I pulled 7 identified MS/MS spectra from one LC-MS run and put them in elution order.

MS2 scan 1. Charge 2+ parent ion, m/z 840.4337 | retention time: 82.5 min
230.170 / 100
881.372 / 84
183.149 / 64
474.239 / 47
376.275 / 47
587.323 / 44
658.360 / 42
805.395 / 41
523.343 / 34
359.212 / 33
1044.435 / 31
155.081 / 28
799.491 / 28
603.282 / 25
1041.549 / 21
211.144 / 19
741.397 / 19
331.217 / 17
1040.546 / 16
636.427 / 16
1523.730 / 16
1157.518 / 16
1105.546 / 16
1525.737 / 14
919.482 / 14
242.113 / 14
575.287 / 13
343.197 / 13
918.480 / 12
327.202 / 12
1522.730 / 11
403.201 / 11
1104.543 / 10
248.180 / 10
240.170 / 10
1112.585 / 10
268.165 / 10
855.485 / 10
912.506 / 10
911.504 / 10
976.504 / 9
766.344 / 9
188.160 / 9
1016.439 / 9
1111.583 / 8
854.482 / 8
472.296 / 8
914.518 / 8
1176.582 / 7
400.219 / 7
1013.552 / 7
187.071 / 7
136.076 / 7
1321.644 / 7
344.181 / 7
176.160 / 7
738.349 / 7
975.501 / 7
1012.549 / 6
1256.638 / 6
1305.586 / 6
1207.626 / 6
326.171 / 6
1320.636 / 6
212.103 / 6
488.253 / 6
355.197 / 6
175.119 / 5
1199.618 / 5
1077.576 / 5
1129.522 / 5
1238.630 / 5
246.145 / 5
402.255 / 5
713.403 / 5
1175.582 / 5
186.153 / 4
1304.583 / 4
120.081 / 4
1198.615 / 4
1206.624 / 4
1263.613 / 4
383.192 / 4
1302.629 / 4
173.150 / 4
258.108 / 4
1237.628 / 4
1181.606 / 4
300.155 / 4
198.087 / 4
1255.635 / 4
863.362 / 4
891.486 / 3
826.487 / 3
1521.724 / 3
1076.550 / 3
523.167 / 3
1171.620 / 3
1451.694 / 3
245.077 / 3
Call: [TMT6plex]-EDEYDYLFK[TMT6plex]
Probability correct: 0.99
Molecular formula: C73[13C]8H116N12[15N]2O24
Calculated monoisotopic mass: 1678.8496 Da
Bond coverage: 8 of 8
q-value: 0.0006
Observed mass: 1678.853 Da
Marked peaks:
376.275 → y1
523.343 → y2
636.427 → y3
799.491 → y4
914.518 → y5
1077.576 → y6
1206.624 → y7
1321.644 → y8
359.212 → b1
474.239 → b2
603.282 → b3
766.344 → b4
881.372 → b5
1044.435 → b6
1157.518 → b7
1304.583 → b8
863.362 → b5-H2O
331.217 → a1
575.287 → a3
738.349 → a4
1016.439 → a6
1129.522 → a7
523.167 → internal DEYD
120.081 → imm F
136.076 → imm Y
230.170 → tag ion
1207.626 → y7+i
1305.586 → b8+i

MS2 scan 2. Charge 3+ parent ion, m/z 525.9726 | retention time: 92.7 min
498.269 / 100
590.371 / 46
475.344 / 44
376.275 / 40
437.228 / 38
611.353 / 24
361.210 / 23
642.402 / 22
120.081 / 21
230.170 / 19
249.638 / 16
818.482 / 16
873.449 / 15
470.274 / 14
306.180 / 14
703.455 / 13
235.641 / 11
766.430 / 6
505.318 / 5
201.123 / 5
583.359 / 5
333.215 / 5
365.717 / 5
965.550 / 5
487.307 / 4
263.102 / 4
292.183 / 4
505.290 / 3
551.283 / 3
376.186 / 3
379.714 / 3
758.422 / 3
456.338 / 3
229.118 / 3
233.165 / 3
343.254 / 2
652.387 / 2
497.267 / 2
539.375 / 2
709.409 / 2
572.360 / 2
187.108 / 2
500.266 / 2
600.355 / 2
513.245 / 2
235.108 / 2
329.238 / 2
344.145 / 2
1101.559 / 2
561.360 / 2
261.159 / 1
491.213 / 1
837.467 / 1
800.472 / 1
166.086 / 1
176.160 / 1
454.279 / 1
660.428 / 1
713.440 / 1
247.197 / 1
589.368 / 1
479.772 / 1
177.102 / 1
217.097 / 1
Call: [TMT6plex]-MHLFDIDVK[TMT6plex]
Probability correct: 0.99
Molecular formula: C67[13C]8H120N14[15N]2O18S
Calculated monoisotopic mass: 1574.8896 Da
Bond coverage: 8 of 8
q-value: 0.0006
Taxon: Drosophila melanogaster
Observed mass: 1574.896 Da
Marked peaks:
376.275 → y1
475.344 → y2
590.371 → y3
703.455 → y4
818.482 → y5
965.550 → y6
361.210 → b1
498.269 → b2
249.638 → b2^2
611.353 → b3
306.180 → b3^2
758.422 → b4
379.714 → b4^2
873.449 → b5
437.228 → b5^2
1101.559 → b7
551.283 → b7^2
572.360 → y3-H2O
800.472 → y5-H2O
333.215 → a1
470.274 → a2
583.359 → a3
201.123 → internal DI-CO
229.118 → internal DI
233.165 → internal LF-CO
235.108 → internal FD-CO
261.159 → internal LF
263.102 → internal FD
344.145 → internal DID
376.186 → internal LFD
491.213 → internal FDID
513.245 → internal HLFD
120.081 → imm F
230.170 → tag ion

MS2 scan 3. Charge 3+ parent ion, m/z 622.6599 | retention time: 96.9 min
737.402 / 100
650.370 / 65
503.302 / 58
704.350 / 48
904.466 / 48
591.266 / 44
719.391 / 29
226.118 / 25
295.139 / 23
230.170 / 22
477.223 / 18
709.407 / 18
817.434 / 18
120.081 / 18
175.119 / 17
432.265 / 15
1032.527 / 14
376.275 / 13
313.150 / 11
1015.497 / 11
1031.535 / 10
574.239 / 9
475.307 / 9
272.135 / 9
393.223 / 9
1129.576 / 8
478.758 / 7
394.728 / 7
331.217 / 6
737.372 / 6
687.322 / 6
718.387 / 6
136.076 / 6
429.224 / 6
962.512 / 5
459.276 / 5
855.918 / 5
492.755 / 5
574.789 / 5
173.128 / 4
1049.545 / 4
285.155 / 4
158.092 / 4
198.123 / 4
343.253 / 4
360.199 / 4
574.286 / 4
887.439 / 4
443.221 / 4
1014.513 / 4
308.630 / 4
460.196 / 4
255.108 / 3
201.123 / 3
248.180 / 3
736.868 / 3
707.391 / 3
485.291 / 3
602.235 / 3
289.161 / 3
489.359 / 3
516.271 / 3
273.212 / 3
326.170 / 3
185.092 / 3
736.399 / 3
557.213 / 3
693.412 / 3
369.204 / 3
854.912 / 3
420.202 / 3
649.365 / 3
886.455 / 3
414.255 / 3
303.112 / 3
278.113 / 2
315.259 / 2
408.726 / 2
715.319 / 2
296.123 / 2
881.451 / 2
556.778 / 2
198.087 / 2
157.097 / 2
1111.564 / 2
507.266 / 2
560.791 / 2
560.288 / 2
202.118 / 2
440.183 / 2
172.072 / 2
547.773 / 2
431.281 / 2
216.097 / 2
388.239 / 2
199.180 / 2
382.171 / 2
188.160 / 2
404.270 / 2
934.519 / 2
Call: [TMT6plex]-TTAFSPQSLLNGMNR
Probability correct: 0.90
Molecular formula: C77[13C]4H133N22[15N]O25S
Calculated monoisotopic mass: 1864.9668 Da
Bond coverage: 14 of 14
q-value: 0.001
Taxon: Drosophila melanogaster
Observed mass: 1864.958 Da
Marked peaks:
175.119 → y1
289.161 → y2
420.202 → y3
477.223 → y4
591.266 → y5
704.350 → y6
817.434 → y7
904.466 → y8
1032.527 → y9
1129.576 → y10
331.217 → b1
432.265 → b2
503.302 → b3
650.370 → b4
737.402 → b5
962.512 → b7
1049.545 → b8
158.092 → y1-NH3
272.135 → y2-NH3
460.196 → y4-NH3
574.239 → y5-NH3
687.322 → y6-NH3
886.455 → y8-H2O
887.439 → y8-NH3
1014.513 → y9-H2O
1015.497 → y9-NH3
1111.564 → y10-H2O
556.778 → y10-NH3^2
414.255 → b2-H2O
485.291 → b3-H2O
719.391 → b5-H2O
1031.535 → b8-H2O
404.270 → a2
475.307 → a3
709.407 → a5
934.519 → a7
157.097 → internal SP-CO
172.072 → internal NG
173.128 → internal SL-CO
185.092 → internal SP
198.087 → internal QS-H2O
198.123 → internal PQ-CO
201.123 → internal SL
216.097 → internal QS
226.118 → internal PQ
285.155 → internal LNG
295.139 → internal SPQ-H2O
303.112 → internal NGM
313.150 → internal SPQ
120.081 → imm F
230.170 → tag ion

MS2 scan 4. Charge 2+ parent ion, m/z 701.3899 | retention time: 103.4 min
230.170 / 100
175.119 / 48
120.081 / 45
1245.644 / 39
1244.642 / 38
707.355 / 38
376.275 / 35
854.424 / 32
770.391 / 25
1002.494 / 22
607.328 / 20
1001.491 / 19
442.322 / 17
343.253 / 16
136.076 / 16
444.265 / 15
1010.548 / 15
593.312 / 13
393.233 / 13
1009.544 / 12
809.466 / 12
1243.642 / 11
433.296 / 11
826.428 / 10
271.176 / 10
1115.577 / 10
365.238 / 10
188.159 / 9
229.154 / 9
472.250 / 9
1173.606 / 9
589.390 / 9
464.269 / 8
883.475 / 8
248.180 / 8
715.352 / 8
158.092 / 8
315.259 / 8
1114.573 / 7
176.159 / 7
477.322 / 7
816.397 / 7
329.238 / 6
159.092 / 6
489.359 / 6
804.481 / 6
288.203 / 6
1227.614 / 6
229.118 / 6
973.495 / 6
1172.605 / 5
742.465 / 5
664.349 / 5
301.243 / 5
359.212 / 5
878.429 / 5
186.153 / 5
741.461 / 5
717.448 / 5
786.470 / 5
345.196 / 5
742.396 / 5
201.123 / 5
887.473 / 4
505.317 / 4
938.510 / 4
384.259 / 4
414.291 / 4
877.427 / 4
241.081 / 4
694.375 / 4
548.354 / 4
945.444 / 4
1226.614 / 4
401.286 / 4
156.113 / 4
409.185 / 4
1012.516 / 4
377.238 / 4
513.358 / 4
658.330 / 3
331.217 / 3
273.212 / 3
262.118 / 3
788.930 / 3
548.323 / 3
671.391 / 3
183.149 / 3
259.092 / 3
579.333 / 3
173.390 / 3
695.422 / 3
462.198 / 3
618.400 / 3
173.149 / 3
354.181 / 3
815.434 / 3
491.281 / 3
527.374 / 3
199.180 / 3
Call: [TMT6plex]-YAENFFLLR
Probability correct: 0.99
Molecular formula: C65[13C]4H101N14[15N]O16
Calculated monoisotopic mass: 1400.7655 Da
Bond coverage: 8 of 8
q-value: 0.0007
Taxon: Drosophila melanogaster
Observed mass: 1400.765 Da
Marked peaks:
175.119 → y1
288.203 → y2
401.286 → y3
548.354 → y4
695.422 → y5
809.466 → y6
938.510 → y7
1009.544 → y8
393.233 → b1
464.269 → b2
593.312 → b3
707.355 → b4
854.424 → b5
1001.491 → b6
1114.573 → b7
158.092 → y1-NH3
271.176 → y2-NH3
384.259 → y3-NH3
365.238 → a1
826.428 → a5
973.495 → a6
409.185 → internal NFF
462.198 → internal AENF
120.081 → imm F
136.076 → imm Y
230.170 → tag ion
1002.494 → b6+i
1010.548 → y8+i

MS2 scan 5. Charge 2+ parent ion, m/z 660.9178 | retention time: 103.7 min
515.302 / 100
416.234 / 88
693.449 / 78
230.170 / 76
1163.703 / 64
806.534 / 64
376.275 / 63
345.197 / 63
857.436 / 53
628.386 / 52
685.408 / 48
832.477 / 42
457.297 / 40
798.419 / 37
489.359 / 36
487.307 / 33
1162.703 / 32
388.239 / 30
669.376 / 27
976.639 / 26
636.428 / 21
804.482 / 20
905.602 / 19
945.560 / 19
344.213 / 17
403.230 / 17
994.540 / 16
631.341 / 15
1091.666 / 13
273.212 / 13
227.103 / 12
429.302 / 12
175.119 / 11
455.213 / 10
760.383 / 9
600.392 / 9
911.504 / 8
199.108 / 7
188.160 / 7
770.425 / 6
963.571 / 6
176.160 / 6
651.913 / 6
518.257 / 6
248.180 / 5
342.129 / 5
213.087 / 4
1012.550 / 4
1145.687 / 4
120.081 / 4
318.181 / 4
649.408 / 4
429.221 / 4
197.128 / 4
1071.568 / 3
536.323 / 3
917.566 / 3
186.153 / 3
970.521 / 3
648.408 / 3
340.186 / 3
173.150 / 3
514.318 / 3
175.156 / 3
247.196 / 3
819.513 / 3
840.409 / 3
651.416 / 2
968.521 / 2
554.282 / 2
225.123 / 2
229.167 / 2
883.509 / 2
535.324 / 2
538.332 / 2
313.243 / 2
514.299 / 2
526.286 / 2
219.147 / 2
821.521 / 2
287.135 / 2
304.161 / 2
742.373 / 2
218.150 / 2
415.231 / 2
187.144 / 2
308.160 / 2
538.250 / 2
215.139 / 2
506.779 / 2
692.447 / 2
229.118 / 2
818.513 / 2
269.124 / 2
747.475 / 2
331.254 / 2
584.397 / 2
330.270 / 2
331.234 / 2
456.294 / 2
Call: [TMT6plex]-DAVLGFLK[TMT6plex]
Probability correct: 0.99
Molecular formula: C57[13C]8H107N11[15N]2O15
Calculated monoisotopic mass: 1319.8219 Da
Bond coverage: 7 of 7
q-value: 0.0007
Taxon: Drosophila melanogaster
Observed mass: 1319.821 Da
Marked peaks:
376.275 → y1
489.359 → y2
636.428 → y3
693.449 → y4
806.534 → y5
905.602 → y6
976.639 → y7
345.197 → b1
416.234 → b2
515.302 → b3
628.386 → b4
685.408 → b5
832.477 → b6
945.560 → b7
388.239 → a2
487.307 → a3
600.392 → a4
804.482 → a6
917.566 → a7
651.913 → prec-H2O^2
318.181 → internal LGF
120.081 → imm F
230.170 → tag ion

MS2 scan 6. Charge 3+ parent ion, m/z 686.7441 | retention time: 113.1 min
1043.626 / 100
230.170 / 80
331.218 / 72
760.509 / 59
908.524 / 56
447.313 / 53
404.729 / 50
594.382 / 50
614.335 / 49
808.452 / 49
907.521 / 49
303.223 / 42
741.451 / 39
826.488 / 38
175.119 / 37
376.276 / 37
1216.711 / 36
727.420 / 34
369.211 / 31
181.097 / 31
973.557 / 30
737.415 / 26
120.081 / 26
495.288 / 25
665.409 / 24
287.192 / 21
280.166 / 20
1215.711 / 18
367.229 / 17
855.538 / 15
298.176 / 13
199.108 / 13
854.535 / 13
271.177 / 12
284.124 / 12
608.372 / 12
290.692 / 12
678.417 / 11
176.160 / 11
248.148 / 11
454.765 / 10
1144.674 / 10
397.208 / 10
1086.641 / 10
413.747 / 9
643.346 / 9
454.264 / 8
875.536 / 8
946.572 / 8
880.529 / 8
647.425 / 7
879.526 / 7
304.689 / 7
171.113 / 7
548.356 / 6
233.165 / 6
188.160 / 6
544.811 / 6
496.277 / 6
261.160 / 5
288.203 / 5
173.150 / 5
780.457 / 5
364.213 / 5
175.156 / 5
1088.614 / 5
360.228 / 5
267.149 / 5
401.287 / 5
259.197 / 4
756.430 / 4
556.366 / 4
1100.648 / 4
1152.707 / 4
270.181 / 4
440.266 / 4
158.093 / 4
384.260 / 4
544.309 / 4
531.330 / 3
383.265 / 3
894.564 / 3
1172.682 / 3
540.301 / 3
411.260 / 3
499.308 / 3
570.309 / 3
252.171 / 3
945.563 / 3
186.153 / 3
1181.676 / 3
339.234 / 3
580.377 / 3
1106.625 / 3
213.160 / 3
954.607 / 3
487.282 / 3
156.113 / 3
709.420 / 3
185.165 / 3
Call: [TMT6plex]-HQIEAVPTVIFFAK[TMT6plex]
Probability correct: 0.99
Molecular formula: C93[13C]8H158N20[15N]2O23
Calculated monoisotopic mass: 2057.2079 Da
Bond coverage: 11 of 13
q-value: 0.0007
Taxon: Drosophila melanogaster
Observed mass: 2057.210 Da
Marked peaks:
376.276 → y1
447.313 → y2
594.382 → y3
741.451 → y4
854.535 → y5
367.229 → b1
495.288 → b2
248.148 → b2^2
608.372 → b3
304.689 → b3^2
737.415 → b4
369.211 → b4^2
808.452 → b5
404.729 → b5^2
907.521 → b6
454.264 → b6^2
544.309 → b8-H2O^2
339.234 → a1
580.377 → a3
709.420 → a4
780.457 → a5
879.526 → a6
280.166 → internal VPT-H2O
298.176 → internal VPT
360.228 → internal VIF
397.208 → internal EAVP
411.260 → internal PTVI
120.081 → imm F
230.170 → tag ion
880.529 → a6+i
908.524 → b6+i
Probably co-isolated: [TMT6plex]-TPADIVFIIR [z=2] - y1 175.119, y2 288.203, y3 401.287, b3 499.308, y4 548.356, b4 614.335, y5 647.425, b5 727.420, y6 760.509, b6 826.488, y7 875.536, y8 946.572, b7 973.557, y9 1043.626, b8 1086.641

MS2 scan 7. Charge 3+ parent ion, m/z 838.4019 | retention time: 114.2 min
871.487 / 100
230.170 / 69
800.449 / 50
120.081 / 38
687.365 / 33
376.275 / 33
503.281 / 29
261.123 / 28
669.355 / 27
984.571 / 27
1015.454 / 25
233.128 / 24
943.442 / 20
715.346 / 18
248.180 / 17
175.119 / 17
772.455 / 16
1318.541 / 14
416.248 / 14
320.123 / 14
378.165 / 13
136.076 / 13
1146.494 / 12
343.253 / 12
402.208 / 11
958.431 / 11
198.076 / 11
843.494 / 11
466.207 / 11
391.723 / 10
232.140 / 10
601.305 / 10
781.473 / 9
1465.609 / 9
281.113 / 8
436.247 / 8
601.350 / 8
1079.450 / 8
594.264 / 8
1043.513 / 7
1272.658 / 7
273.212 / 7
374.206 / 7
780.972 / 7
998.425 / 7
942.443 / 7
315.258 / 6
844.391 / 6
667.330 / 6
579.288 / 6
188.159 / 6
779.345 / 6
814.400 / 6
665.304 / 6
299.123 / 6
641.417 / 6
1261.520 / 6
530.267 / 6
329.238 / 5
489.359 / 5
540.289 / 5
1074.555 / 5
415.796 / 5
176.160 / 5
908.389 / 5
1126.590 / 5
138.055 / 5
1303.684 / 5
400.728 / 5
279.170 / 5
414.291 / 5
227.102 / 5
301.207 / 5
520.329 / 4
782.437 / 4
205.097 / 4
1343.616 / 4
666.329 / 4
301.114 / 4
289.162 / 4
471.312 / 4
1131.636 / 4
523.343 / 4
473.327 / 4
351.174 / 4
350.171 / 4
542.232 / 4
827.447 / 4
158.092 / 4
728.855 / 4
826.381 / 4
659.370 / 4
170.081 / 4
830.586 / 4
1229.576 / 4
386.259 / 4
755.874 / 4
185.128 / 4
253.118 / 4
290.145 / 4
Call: [TMT6plex]-WSPSLAIFGDMGNENAQSM[Oxidation]GR
Probability correct: 0.90
Molecular formula: C104[13C]4H166N29[15N]O35S2
Calculated monoisotopic mass: 2512.1678 Da
Bond coverage: 16 of 20
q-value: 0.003
Taxon: Drosophila melanogaster
Observed mass: 2512.184 Da
Marked peaks:
175.119 → y1
232.140 → y2
466.207 → y4
594.264 → y5
665.304 → y6
779.345 → y7
908.389 → y8
1079.450 → y10
416.248 → b1
503.281 → b2
687.365 → b4
800.449 → b5
871.487 → b6
984.571 → b7
1131.636 → b8
1303.684 → b10
158.092 → y1-NH3
402.208 → y4-CH4SO
530.267 → y5-CH4SO
601.305 → y6-CH4SO
715.346 → y7-CH4SO
844.391 → y8-CH4SO
958.431 → y9-CH4SO
1015.454 → y10-CH4SO
1146.494 → y11-CH4SO
1261.520 → y12-CH4SO
1318.541 → y13-CH4SO
1465.609 → y14-CH4SO
669.355 → b4-H2O
782.437 → b5-H2O
659.370 → a4
772.455 → a5
843.494 → a6
301.114 → internal GNE
320.123 → internal FGD
120.081 → imm F
230.170 → tag ion

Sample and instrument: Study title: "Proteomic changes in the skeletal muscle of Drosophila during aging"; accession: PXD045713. Derived from Drosophila melanogaster. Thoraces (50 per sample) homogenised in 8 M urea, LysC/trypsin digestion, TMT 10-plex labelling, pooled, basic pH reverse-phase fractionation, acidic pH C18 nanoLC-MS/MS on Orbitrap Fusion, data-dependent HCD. Experimental condition: run type: fraction series; strain: w1118; material: thorax (skeletal muscle), male; mixed conditions: age 1 week and 8 weeks; fraction: 7. The protein sample was treated with trypsin for digestion. The measurements used Orbitrap Fusion as the mass spectrometer and HCD for fragmentation.